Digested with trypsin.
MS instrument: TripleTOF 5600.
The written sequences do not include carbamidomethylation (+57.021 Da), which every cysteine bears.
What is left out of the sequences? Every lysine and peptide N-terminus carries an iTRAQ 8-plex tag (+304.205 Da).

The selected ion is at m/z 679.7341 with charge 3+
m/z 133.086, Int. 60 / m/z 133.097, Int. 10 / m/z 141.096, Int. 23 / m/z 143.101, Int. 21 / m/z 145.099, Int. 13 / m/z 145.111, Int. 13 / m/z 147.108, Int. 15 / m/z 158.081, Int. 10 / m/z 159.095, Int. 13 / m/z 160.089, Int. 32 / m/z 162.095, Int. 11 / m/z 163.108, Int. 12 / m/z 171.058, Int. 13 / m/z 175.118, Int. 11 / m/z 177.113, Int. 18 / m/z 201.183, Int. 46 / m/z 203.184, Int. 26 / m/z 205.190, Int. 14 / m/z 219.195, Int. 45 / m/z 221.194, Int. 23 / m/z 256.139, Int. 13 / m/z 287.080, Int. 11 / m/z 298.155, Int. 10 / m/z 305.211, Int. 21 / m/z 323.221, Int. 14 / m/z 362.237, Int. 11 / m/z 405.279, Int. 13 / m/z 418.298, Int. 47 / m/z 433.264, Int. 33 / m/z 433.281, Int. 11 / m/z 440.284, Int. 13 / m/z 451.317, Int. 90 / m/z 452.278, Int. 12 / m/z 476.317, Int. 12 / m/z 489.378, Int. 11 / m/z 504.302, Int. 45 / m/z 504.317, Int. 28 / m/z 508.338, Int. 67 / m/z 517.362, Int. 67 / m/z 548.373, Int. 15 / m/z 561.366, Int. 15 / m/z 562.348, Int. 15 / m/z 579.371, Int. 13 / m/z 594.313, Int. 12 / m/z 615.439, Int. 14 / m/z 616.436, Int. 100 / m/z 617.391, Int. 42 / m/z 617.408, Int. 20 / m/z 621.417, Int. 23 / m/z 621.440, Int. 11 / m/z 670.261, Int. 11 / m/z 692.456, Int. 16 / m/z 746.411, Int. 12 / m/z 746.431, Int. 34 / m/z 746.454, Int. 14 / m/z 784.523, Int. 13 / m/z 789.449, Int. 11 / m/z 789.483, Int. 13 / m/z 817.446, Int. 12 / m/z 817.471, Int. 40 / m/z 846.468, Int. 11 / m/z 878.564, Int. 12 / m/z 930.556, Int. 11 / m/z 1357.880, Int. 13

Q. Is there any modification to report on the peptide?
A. None to report.

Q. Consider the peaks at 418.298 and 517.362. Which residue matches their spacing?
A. For a gap of 99.064, the match is valine (V), with residue mass 99.068.

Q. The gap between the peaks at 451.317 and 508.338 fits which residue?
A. The gap comes to 57.021. The residue that fits is glycine (G), residue mass 57.021.

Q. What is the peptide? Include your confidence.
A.
#1 LVVPASQCGSLIGK (0.99)

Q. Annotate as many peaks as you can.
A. 616.436 is b3; 451.317 is y1; 508.338 is y2; 517.362 is b2; 418.298 is b1; 621.417 is y3; 305.211 is tag ion; 784.523 is b5; 878.564 is y6; 489.378 is a2

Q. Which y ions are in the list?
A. y1, y2, y3 and y6.

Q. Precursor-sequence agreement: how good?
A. By calculation the m/z is 679.7377, which means an error of -5.3 ppm.

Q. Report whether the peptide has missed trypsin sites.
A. Missed cleavages: none.